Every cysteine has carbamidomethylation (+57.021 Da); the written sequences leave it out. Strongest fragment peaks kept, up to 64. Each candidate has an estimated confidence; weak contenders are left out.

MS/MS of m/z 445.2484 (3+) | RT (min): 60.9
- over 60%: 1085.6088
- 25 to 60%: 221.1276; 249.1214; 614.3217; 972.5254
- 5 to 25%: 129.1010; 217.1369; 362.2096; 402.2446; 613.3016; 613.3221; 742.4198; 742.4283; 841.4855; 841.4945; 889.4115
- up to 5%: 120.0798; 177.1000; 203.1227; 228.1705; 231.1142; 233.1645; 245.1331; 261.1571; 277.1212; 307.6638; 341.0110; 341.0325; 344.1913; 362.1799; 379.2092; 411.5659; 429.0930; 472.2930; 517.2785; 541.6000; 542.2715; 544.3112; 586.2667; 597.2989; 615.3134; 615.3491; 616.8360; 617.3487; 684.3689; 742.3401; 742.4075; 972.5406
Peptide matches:
1. TFIMVKPDGVAR (99%)
Mods: none
Molecular formula: C60H100N16O16S
Calculated mass: 1332.7224 Da
Precursor mass error: +0.7 ppm
Backbone bonds with an ion: 8 of 11
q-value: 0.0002
Source protein: Nucleoside diphosphate kinase (D915_008547, A0A2H1BY32)
Location: 7-18
Organism: Fasciola hepatica
Stretches of unproven order: G9-R12
Assignments: [(120.0798, "immonium F"), (217.1369, "int IM-CO"), (221.1276, "a2"), (228.1705, "int VK"), (231.1142, "b2-H2O"), (233.1645, "int FI-CO"), (245.1331, "int IM"), (249.1214, "b2"), (261.1571, "int FI"), (307.6638, "y6++"), (344.1913, "b3-H2O"), (362.2096, "b3"), (402.2446, "y4"), (411.5659, "y11+++"), (472.2930, "int IMVK"), (517.2785, "y5"), (597.2989, "y6-NH3"), (614.3217, "y6"), (616.8360, "y11++"), (742.4198, "y7"), (841.4855, "y8"), (972.5254, "y9"), (1085.6088, "y10")]

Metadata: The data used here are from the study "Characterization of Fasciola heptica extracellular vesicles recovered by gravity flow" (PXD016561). Sample source (organism): Fasciola hepatica. The protease here was trypsin.